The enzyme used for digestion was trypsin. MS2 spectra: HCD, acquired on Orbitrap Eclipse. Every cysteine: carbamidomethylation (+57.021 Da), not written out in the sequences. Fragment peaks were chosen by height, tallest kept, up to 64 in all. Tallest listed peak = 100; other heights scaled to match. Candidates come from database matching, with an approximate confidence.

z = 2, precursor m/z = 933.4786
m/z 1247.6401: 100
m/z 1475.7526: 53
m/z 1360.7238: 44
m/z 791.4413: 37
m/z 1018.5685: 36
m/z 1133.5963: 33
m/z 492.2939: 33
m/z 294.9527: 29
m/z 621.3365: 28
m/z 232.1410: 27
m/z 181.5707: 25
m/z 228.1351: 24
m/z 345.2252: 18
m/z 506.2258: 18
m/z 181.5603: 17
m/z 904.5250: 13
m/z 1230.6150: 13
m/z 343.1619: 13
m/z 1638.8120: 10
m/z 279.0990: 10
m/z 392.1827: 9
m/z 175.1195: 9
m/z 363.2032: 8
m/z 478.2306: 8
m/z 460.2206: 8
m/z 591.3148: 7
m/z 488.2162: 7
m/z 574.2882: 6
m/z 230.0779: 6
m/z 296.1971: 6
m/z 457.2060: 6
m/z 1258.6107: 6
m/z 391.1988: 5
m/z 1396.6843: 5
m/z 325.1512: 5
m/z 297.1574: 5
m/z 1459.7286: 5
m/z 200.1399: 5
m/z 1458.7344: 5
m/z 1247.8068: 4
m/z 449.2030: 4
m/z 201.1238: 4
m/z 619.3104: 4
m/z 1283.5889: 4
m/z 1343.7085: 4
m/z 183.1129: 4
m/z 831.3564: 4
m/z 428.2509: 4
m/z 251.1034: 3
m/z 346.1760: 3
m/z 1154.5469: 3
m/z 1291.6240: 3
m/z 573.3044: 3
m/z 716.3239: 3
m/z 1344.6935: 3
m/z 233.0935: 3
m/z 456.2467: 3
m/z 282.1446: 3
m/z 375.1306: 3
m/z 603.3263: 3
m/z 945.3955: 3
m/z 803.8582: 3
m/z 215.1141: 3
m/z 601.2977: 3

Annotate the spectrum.
175.12,y1
232.14,y2
345.23,y3
492.29,y4
621.34,y5
791.44,y6
904.53,y7
1018.57,y8
1133.60,y9
1247.64,y10
1360.72,y11
1475.75,y12
1638.81,y13
228.14,b3
391.20,b4
506.23,b5
619.31,b6
215.11,y2-NH3
603.33,y5-H2O
1230.62,y10-NH3
1343.71,y11-NH3
1458.73,y12-NH3
488.22,b5-H2O
601.30,b6-H2O
716.32,b7-NH3
831.36,b8-NH3
945.40,b9-NH3
200.14,a3
363.20,a4
478.23,a5
591.31,a6
230.08,int(ND)
251.10,int(YD-CO)
279.10,int(YD)
343.16,int(DIN)
392.18,int(LYD)
449.20,int(GLYD)
457.21,int(INDN)
1459.73,y12-NH3 M+1

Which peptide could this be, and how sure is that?
1. GGLYDINDNLK(+42.01)EFLGR [0.99]